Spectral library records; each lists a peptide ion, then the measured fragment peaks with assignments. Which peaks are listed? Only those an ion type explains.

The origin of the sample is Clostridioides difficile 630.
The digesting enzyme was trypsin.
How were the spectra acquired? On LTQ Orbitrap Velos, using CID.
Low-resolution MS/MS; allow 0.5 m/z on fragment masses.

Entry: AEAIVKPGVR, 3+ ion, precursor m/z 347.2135
173.05	8	a2+
201.03	18	b2+
214.65	3	y4++
272.09	3	b3+
306.72	4	b6++
328.30	8	y6++
341.23	3	p-H2O+++
384.88	15	y7++
420.40	100	y8++
428.27	6	y4+
Reliability: high